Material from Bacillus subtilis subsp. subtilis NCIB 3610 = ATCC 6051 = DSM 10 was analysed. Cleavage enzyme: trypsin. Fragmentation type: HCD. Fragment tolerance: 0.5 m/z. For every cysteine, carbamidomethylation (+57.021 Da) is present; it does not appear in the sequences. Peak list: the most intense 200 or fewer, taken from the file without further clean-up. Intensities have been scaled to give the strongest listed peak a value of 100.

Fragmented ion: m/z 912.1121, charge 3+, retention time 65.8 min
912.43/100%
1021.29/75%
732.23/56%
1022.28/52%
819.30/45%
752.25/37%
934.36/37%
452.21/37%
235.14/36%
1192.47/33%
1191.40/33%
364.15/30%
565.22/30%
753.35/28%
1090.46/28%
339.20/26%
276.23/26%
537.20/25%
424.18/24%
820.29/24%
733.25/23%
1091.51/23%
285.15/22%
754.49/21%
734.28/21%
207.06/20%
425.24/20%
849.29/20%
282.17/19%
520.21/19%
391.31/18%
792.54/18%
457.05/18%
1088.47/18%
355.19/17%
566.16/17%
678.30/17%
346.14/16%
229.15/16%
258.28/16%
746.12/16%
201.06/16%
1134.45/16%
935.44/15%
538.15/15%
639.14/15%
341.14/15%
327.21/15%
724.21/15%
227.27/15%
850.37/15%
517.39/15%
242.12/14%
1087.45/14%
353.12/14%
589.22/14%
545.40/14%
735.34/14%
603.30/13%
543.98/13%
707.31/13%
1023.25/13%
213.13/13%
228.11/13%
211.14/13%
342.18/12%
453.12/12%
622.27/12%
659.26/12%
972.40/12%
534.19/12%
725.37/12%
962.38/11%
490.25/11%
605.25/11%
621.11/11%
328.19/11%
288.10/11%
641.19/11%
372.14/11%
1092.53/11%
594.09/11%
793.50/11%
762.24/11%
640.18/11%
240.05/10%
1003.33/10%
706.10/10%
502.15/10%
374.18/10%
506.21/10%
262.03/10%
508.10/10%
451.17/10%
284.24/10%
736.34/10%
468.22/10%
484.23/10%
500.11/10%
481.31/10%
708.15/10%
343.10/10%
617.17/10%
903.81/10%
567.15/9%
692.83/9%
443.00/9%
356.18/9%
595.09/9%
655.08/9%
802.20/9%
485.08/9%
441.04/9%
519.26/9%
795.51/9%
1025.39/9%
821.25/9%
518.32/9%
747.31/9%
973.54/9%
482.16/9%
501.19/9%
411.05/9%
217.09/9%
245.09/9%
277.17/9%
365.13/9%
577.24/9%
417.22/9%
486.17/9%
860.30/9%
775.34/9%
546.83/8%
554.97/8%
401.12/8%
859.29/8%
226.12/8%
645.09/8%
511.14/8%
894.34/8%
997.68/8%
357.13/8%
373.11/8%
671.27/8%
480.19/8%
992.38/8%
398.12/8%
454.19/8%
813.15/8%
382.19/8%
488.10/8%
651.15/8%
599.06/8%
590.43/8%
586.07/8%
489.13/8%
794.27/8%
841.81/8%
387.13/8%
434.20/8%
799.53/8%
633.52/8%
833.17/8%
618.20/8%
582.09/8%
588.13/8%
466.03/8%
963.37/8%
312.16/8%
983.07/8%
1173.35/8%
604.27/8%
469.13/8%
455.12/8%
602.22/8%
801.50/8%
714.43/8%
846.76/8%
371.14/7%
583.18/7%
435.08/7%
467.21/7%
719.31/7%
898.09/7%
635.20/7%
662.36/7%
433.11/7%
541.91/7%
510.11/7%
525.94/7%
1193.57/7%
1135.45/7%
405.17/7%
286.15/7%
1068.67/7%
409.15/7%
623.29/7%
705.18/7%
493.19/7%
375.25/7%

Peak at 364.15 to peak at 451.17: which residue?
Gap of 87.02 observed, consistent with residue mass 87.03 for serine (S).

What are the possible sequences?
  YAESMGLPIAGIIINGISDSPDEDEK: very high

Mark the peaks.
{"207.06": "a2+", "235.14": "b2+", "276.23": "y2+", "346.14": "b3-H2O+", "364.15": "b3+", "365.13": "b3+ M+1", "451.17": "b4+", "520.21": "y4+", "582.09": "b5+", "635.20": "y5+", "639.14": "b6+", "732.23": "y6+", "733.25": "y6+ M+1", "752.25": "b7+", "819.30": "y7+", "820.29": "y7+ M+1", "849.29": "b8+", "934.36": "y8+", "935.44": "y8+ M+1", "962.38": "b9+", "963.37": "b9+ M+1", "1021.29": "y9+", "1022.28": "y9+ M+1", "1090.46": "b11+", "1091.51": "b11+ M+1", "1134.45": "y10+", "1135.45": "y10+ M+1", "1191.40": "y11+"}

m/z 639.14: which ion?
That peak, m/z 639.14, is b6+: the first 6 residues (YAESMG), charge 1+.

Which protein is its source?
ATP-dependent dethiobiotin synthetase BioD (bioD, P53558), residues 158 to 183.

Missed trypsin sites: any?
Count: 0.

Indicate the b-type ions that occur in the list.
b2, b3, b4, b5, b6, b7, b8, b9 and b11.